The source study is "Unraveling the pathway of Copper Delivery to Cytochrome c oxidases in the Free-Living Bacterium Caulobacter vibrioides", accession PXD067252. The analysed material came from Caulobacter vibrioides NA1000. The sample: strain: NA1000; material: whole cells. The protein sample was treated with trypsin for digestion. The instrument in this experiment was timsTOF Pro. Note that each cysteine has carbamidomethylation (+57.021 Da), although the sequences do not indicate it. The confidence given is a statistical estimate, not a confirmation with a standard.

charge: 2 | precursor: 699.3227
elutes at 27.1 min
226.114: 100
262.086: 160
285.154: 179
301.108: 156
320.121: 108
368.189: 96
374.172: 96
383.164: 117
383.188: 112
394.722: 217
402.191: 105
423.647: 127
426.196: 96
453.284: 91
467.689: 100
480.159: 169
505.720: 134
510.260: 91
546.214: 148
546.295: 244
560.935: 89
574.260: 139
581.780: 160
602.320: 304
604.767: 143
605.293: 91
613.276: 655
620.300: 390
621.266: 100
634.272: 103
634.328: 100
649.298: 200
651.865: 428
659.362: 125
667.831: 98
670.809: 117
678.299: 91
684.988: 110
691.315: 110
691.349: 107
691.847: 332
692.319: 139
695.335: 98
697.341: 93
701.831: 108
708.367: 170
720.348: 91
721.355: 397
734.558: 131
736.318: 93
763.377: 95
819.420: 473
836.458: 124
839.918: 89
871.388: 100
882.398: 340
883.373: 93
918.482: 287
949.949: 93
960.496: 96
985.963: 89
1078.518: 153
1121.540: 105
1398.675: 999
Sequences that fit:
- TAM(ox)CVVSEELSR: 0.90
Modifications: oxidation on M3
Theoretical neutral mass: 1396.6327 Da
Precursor error: -1.3 ppm
Backbone bonds with an ion: 5 of 11
Protein: Acyl-CoA dehydrogenase (CCNA_03184, A0A0H3CAZ0)
Species: Caulobacter vibrioides
Annotation: y10++ = 613.28; y7 = 819.42; y8 = 918.48; b4 = 480.16; y9 = 1078.52; y10-NH3++ = 604.77; b6 = 678.30; y6 = 720.35